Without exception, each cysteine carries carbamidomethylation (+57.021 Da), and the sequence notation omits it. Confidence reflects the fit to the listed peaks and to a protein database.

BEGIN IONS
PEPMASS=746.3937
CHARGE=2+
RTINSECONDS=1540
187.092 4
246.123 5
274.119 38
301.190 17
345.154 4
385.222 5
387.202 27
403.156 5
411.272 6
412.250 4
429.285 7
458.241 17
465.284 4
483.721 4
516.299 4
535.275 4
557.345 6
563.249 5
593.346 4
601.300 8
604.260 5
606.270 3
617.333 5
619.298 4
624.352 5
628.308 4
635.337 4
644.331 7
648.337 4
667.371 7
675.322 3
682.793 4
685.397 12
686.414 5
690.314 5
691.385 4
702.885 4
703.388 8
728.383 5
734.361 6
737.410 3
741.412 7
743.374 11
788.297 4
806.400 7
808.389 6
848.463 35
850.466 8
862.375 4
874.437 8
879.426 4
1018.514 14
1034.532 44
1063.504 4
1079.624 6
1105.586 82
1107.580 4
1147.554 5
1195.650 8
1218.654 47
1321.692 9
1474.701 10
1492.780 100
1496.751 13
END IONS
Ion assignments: y3 +PGK = 301.190, y4 +K = 429.285, y5 +Q = 557.345, y6 +Q = 685.397, y7 +Y = 848.463, y8 +W = 1034.532, y9 +A = 1105.586, y10 +L = 1218.654, y11++ +W = 702.885, b2 +SW = 274.119, b3 +L = 387.202, b4 +A = 458.241, b5 +W = 644.331, b8 +YQQ = 1063.504, y4-H2O = 411.272, y4-NH3 = 412.250, a2 = 246.123, internal-QQK = 385.222, internal-WYQQ = 606.270
Assignment: SWLAWYQQKPGK
Probability correct: 0.99
Formula: C72H102N18O17
Precursor mass error: +3.9 ppm
Explained intensity: 51%
Bond coverage: 9 of 11
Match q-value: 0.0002
Termini: one end was not made by the enzyme
Order not fixed by the main ion series: P10-K12

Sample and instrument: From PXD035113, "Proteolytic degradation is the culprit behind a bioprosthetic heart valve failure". This one is from Homo sapiens. Digest: trypsin. Spectra from maXis.